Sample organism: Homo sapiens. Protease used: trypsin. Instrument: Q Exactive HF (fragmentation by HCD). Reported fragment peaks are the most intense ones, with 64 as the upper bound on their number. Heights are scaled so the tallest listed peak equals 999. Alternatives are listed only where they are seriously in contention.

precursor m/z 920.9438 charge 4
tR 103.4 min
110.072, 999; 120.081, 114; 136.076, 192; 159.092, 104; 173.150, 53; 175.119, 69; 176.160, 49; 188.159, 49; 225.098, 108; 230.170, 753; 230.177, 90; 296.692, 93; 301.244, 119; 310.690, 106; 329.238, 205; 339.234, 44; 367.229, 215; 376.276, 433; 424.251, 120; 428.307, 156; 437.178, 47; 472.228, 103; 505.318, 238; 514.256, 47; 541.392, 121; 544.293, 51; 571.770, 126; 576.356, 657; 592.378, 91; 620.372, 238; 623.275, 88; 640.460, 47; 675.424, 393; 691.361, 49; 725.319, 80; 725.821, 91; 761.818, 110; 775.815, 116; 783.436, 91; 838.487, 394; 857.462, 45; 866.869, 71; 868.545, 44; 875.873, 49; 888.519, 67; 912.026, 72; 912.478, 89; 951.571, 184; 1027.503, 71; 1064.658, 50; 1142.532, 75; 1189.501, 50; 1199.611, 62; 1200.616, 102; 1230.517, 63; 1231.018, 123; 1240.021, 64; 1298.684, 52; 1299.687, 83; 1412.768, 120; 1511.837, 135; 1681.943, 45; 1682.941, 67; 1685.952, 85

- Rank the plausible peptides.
  (tmt)-HGPVYEDDCFGCLSWSHSETHLLYVAEK(tmt)
Est. probability: 0.99
Could also be: none found

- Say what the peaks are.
  110.072 [H immonium], 120.081 [F immonium], 136.076 [Y immonium], 159.092 [W immonium], 225.098 [int(SH)], 230.170 [intact tag], 310.690 [b4++], 339.234 [a1], 367.229 [b1], 376.276 [y1], 424.251 [b2], 505.318 [y2], 514.256 [b7++], 571.770 [b8++], 576.356 [y3], 592.378 [a4], 620.372 [b4], 623.275 [b9++], 675.424 [y4], 725.319 [b11++], 725.821 [b11++ iso1], 783.436 [b5], 838.487 [y5], 912.478 [b6], 951.571 [y6], 1027.503 [b7], 1064.658 [y7], 1142.532 [b8]

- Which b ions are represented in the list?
  b1, b2, b4, b5, b6, b7, b8, b9 and b11.

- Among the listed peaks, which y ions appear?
  y1, y2, y3, y4, y5, y6 and y7.

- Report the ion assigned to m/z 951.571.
  That's y6 at m/z 951.571, in other words the last 6 residues (LYVAEK), charge 1+.